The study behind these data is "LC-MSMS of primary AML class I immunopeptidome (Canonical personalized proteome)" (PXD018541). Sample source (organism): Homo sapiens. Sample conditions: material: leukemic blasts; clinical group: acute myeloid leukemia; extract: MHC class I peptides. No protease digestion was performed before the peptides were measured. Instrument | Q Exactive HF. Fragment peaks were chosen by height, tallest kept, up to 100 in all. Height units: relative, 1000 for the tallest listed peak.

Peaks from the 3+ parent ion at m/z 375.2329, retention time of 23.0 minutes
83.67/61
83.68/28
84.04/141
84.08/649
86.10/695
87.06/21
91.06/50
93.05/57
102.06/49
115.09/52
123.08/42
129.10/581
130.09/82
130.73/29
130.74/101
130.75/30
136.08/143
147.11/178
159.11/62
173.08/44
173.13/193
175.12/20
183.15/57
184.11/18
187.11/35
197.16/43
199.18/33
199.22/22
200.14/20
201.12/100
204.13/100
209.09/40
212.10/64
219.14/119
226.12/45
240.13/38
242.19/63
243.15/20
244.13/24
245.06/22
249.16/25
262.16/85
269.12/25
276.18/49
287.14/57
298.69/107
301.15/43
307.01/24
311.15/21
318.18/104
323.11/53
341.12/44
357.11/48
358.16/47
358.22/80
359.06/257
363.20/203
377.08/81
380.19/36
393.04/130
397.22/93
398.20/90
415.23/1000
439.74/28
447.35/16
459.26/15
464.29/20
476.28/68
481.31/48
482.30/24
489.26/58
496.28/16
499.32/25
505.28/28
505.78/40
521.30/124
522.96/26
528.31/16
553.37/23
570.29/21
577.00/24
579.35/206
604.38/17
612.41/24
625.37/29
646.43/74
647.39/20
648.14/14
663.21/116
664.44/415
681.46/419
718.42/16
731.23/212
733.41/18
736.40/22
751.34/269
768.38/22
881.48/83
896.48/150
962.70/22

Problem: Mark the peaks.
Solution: 147.11 y1 +K, 204.13 y2 +G, 318.18 y3 +N, 415.23 y4 +P, 528.31 y5 +L, 625.37 y6 +P, 242.19 b2 +KL, 499.32 b4 +KE, 298.69 b5++ +P, 129.10 y1-H2O, 130.09 y1-NH3, 187.11 y2-NH3, 301.15 y3-NH3, 397.22 y4-H2O, 398.20 y4-NH3, 736.40 y7-H2O, 481.31 b4-H2O, 482.30 b4-NH3, 579.35 b5-NH3, 269.12 int PNG, 84.04 E-H2O immonium, 84.08 K-NH3 immonium, 86.10 L/I immonium, 87.06 N immonium, 102.06 E immonium

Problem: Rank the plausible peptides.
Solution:
1. KLKEPLPNGK: 0.99